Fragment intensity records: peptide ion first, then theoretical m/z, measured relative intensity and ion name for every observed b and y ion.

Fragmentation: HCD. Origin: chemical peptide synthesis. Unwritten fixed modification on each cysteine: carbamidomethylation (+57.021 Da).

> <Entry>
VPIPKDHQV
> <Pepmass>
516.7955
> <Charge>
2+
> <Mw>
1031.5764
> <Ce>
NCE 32
|Peak m/z|int|annotation|
|---:|---:|---:|
|118.09|1|y1|
|197.13|38|b2|
|246.14|3|y2|
|310.21|6|b3|
|362.19|17|y6^2+|
|383.20|8|y3|
|394.23|1|b7^2+|
|407.27|1|b4|
|418.73|3|y7^2+|
|458.26|4|b8^2+|
|467.26|19|y8^2+|
|498.23|6|y4|
|626.33|4|y5|
|650.39|1|b6|
|723.38|100|y6|
|787.45|3|b7|
|836.46|12|y7|
|915.50|1|b8|
|933.52|6|y8|

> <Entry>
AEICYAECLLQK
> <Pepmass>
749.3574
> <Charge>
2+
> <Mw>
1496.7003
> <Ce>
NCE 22
|Peak m/z|int|annotation|
|---:|---:|---:|
|147.11|34|y1|
|201.09|39|b2|
|275.17|28|y2|
|314.17|31|b3|
|388.26|26|y3|
|474.20|33|b4|
|501.34|7|y4|
|592.78|40|y9^2+|
|637.27|28|b5|
|649.32|100|y10^2+|
|661.37|36|y5|
|708.30|18|b6|
|790.41|50|y6|
|837.34|10|b7|
|861.45|68|y7|
|1024.51|68|y8|
|1184.54|49|y9|
|1223.54|14|b10|
|1297.63|13|y10|

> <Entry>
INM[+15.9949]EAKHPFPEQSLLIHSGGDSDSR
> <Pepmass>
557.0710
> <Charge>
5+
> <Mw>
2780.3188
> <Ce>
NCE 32
|Peak m/z|int|annotation|
|---:|---:|---:|
|175.12|7|y1|
|228.13|11|b2|
|232.61|2|y4^2+|
|262.15|100|y2|
|362.18|2|b9^3+|
|375.17|6|b3|
|377.18|11|y3|
|381.85|2|y11^3+|
|394.53|2|b10^3+|
|420.71|5|b7^2+|
|437.54|3|b11^3+|
|459.19|83|y9^2+|
|464.21|21|y4|
|469.23|5|b8^2+|
|480.23|4|b12^3+|
|504.21|2|b4|
|515.73|25|y10^2+|
|534.26|4|y15^3+|
|542.77|29|b9^2+|
|566.61|3|y16^3+|
|572.27|53|y11^2+|
|575.25|3|b5|
|579.24|3|y5|
|591.29|4|b10^2+|
|628.82|23|y12^2+|
|636.26|6|y6|
|655.81|38|b11^2+|
|672.33|32|y13^2+|
|693.28|27|y7|
|703.34|2|b6|
|719.84|9|b12^2+|
|736.36|5|y14^2+|
|736.37|5|y20^3+|
|763.36|9|b13^2+|
|780.31|67|y8|
|819.90|2|b14^2+|
|840.40|7|b7|
|849.41|2|y16^2+|
|917.37|32|y9|
|937.46|2|b8|
|1030.45|6|y10|
|1084.52|12|b9|
|1143.54|2|y11|

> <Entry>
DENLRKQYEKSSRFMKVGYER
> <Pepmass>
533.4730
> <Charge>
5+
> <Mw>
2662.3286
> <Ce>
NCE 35
|Peak m/z|int|annotation|
|---:|---:|---:|
|175.12|48|y1|
|234.12|3|y3^2+|
|245.08|31|b2|
|262.63|1|y4^2+|
|304.16|16|y2|
|312.16|5|y5^2+|
|314.66|1|b5^2+|
|359.12|6|b3|
|376.21|5|y6^2+|
|378.70|1|b6^2+|
|441.73|1|y7^2+|
|442.73|7|b7^2+|
|453.90|2|y11^3+|
|467.22|16|y3|
|496.60|9|y12^3+|
|515.26|5|y8^2+|
|524.25|100|y4|
|539.61|6|y13^3+|
|545.61|2|b13^3+|
|588.79|3|b9^2+|
|593.31|5|y9^2+|
|593.97|16|y14^3+|
|594.64|11|b14^3+|
|623.31|23|y5|
|628.30|4|b5|
|636.83|6|y10^2+|
|652.83|2|b10^2+|
|679.35|5|y16^3+|
|680.35|33|y11^2+|
|681.01|11|b16^3+|
|731.38|3|y17^3+|
|744.39|19|y12^2+|
|751.41|5|y6|
|756.40|6|b6|
|769.08|2|y18^3+|
|808.91|11|y13^2+|
|882.45|2|y7|
|890.45|6|y14^2+|
|891.45|4|b14^2+|

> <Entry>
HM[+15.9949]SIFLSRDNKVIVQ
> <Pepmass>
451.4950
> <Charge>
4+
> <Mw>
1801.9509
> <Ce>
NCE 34
|Peak m/z|int|annotation|
|---:|---:|---:|
|147.08|100|y1|
|246.14|40|y2|
|285.10|58|b2|
|372.13|50|b3|
|373.19|9|b6^2+|
|485.22|53|b4|
|529.80|35|y9^2+|
|586.34|23|y10^2+|
|632.29|18|b5|
|659.88|13|y11^2+|
|673.34|15|b11^2+|
|722.87|7|b12^2+|

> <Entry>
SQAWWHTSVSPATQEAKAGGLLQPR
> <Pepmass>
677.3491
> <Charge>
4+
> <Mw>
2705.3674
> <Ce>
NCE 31
|Peak m/z|int|annotation|
|---:|---:|---:|
|175.12|5|y1|
|216.10|100|b2|
|272.17|18|y2|
|287.14|28|b3|
|400.23|10|y3|
|456.92|2|y13^3+|
|470.29|9|y9^2+|
|473.21|5|b4|
|492.72|2|b8^2+|
|505.81|13|y10^2+|
|512.95|36|y15^3+|
|541.97|10|y16^3+|
|570.33|8|y11^2+|
|585.77|4|b10^2+|
|634.36|9|y12^2+|
|683.37|28|y20^3+|
|684.88|30|y13^2+|
|720.40|18|y14^2+|
|740.44|36|y7|
|745.39|21|y21^3+|
|768.93|80|y15^2+|
|807.42|17|y22^3+|
|811.48|41|y8|
|812.44|58|y16^2+|
|831.10|78|y23^3+|
|861.98|8|y17^2+|
|905.49|24|y18^2+|
|939.57|12|y9|
|956.02|28|y19^2+|
|984.43|4|b8|
|1010.61|11|y10|
|1024.55|14|y20^2+|
|1083.50|3|b9|
|1139.65|6|y11|
|1170.53|6|b10|

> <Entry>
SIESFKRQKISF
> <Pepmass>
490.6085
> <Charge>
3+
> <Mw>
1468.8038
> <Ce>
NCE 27
|Peak m/z|int|annotation|
|---:|---:|---:|
|166.09|2|y1|
|201.12|10|b2|
|253.12|2|y2|
|330.17|1|b3|
|366.20|1|y3|
|453.78|1|y7^2+|
|527.31|2|y8^2+|
|552.81|5|b9^2+|
|570.83|15|y9^2+|
|609.35|2|b10^2+|
|635.35|100|y10^2+|
|652.87|2|b11^2+|
|691.89|4|y11^2+|
|778.46|1|y6|

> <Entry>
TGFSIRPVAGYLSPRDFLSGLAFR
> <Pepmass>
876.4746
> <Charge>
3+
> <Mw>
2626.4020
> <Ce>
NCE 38
|Peak m/z|int|annotation|
|---:|---:|---:|
|159.08|13|b2|
|175.12|64|y1|
|306.14|16|b3|
|322.19|8|y2|
|393.18|14|b4|
|393.22|7|y3|
|493.77|3|b10^2+|
|563.33|7|y5|
|575.31|4|b11^2+|
|631.85|8|b12^2+|
|639.85|17|y11^2+|
|650.36|26|y6|
|662.36|24|b6|
|683.37|7|y12^2+|
|763.45|15|y7|
|801.94|5|b15^2+|
|849.95|10|y15^2+|
|858.48|7|b8|
|859.45|27|b16^2+|
|885.47|17|y16^2+|
|910.51|33|y8|
|929.52|6|b9|
|932.99|3|b17^2+|
|935.00|7|y17^2+|
|983.53|100|y18^2+|
|986.54|26|b10|
|1025.54|24|y9|
|1061.56|35|b20^2+|
|1118.10|14|b21^2+|
|1118.12|14|y20^2+|
|1149.61|26|b11|
|1153.62|41|b22^2+|
|1227.15|8|b23^2+|
|1262.69|32|b12|
|1263.68|11|y23^2+|
|1349.72|28|b13|

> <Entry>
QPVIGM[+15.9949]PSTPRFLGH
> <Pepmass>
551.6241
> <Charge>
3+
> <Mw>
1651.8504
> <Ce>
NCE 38
|Peak m/z|int|annotation|
|---:|---:|---:|
|156.08|100|y1|
|213.10|28|y2|
|226.12|2|b2|
|325.19|3|b3|
|326.18|4|y3|
|363.71|10|y6^2+|
|414.23|6|y7^2+|
|457.75|4|y8^2+|
|473.25|4|y4|
|506.27|73|y9^2+|
|579.79|3|y10^2+|
|608.30|5|y11^2+|
|629.35|2|y5|
|664.84|2|y12^2+|
|714.38|1|y13^2+|
|726.40|43|y6|
|749.40|1|b14^2+|
|827.45|13|y7|
|914.48|17|y8|
|1011.54|66|y9|
|1215.59|2|y11|

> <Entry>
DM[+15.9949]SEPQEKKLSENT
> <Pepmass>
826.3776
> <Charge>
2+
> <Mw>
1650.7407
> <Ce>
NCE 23
|Peak m/z|int|annotation|
|---:|---:|---:|
|234.11|8|y2|
|263.07|23|b2|
|350.10|10|b3|
|363.15|6|y3|
|450.18|8|y4|
|479.14|40|b4|
|563.27|10|y5|
|587.31|33|y10^2+|
|691.36|9|y6|
|695.35|28|y12^2+|
|709.83|46|b12^2+|
|766.85|58|b13^2+|
|768.86|100|y13^2+|
|819.46|14|y7|
|833.30|16|b7|
|961.39|5|b8|
|1089.49|9|b9|
|1173.61|53|y10|
|1202.57|17|b10|